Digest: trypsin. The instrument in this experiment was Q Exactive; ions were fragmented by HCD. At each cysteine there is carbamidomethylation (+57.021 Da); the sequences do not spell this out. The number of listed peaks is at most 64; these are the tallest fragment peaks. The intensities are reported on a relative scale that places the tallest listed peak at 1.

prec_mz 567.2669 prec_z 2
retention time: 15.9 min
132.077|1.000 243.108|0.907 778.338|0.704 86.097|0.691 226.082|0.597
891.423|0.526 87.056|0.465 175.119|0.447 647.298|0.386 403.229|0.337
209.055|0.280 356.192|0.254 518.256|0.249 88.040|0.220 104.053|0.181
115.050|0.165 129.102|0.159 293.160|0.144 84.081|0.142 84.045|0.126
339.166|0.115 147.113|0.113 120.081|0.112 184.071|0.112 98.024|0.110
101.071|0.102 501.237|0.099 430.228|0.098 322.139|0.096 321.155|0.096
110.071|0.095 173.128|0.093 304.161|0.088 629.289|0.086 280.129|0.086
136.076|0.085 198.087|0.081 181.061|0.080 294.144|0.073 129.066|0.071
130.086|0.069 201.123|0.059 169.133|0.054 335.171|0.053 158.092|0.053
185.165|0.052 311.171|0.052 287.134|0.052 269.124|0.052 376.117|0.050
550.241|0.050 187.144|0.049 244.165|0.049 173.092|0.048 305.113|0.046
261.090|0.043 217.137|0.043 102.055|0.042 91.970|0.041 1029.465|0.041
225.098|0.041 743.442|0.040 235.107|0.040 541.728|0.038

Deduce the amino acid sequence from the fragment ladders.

The neutral mass calculated from the precursor m/z 567.2669 and charge 2+ is 1132.519 Da.

y ions in order from the C-terminus, measured from water plus a proton (19.018):
y1 175.119: +156.101 = R
y2 304.161: +129.042 = E
y3 403.229: +99.068 = V
y4 518.256: +115.027 = D
y5 647.298: +129.042 = E
y6 778.338: +131.040 = M
y7 891.423: +113.085 = L/I
Interval from the last y ion to the full peptide (MH+): 242.10 = a gap consistent with N + Q

The b-ion series, read from the N-terminus, with a start of 1.007 (one proton):
b2 243.108: +242.101 = a gap consistent with N + Q
b3 356.192: +113.084 = L/I

Putting the steps together: [242.101 Da]LMEDVER. This is not a full sequence. Any L could be I.

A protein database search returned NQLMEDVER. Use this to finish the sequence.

242.101 = NQ (calculated 242.102)
Peptide mass: 1132.518 Da (calculated).

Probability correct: 0.99
Explained peaks: 175.12: y1+ | 304.16: y2+ | 403.23: y3+ | 518.26: y4+ | 647.30: y5+ | 778.34: y6+ | 891.42: y7+ | 243.11: b2+ | 356.19: b3+ | 158.09: y1-NH3+ | 287.13: y2-NH3+ | 629.29: y5-H2O+ | 225.10: b2-H2O+ | 226.08: b2-NH3+ | 339.17: b3-NH3+ | 87.06: a1+ | 261.09: internal ME | 376.12: internal MED | 84.05: Imm-E-H2O | 86.10: Imm-L/I | 88.04: Imm-D | 101.07: Imm-Q | 102.06: Imm-E | 104.05: Imm-M